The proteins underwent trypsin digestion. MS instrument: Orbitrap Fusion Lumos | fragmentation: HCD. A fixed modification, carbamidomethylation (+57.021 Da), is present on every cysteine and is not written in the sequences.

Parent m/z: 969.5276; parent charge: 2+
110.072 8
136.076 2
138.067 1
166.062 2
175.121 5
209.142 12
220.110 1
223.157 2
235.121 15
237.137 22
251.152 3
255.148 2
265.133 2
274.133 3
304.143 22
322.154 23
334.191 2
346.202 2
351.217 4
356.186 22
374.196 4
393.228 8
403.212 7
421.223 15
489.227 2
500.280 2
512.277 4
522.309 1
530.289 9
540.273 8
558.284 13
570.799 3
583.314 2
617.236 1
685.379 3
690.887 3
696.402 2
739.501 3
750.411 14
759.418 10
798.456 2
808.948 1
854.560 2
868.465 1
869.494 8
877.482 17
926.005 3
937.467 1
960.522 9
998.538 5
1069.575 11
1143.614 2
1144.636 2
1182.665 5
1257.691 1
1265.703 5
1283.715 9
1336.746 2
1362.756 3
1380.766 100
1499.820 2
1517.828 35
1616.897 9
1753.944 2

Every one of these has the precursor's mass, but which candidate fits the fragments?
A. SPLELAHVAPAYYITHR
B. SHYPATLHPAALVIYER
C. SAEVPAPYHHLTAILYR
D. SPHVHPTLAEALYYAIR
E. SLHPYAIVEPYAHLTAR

D. Matching b and y ions: 4 for A, 2 for B, 2 for C, 22 for D and 2 for E.

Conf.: very high, 99%
Matched peaks:
y12: 1380.766
y13: 1517.828
b3: 322.154
b3-H2O: 304.143
int. HV: 237.137
y15++: 877.482
int. PH: 235.121
b4: 421.223
y13-H2O++: 750.411
b5: 558.284
int. HV-CO: 209.142
y9: 1069.575
y13++: 759.418
prec-H2O++: 960.522
a5: 530.289
y11: 1283.715
y14: 1616.897
y7: 869.494
b5-H2O: 540.273
H immonium: 110.072
a4: 393.228
b4-H2O: 403.212
y10: 1182.665
y11-H2O: 1265.703
y8: 998.538
y1: 175.121
int. HVH: 374.196
int. PTLAE: 512.277
y12-H2O: 1362.756
y12++: 690.887
y16++: 926.005
y5: 685.379
b11++: 570.799
int. PHV: 334.191
y6: 798.456
y13-H2O: 1499.820
int. PTLAEA: 583.314
y15: 1753.944
Y immonium: 136.076
y4: 522.309
y14++: 808.948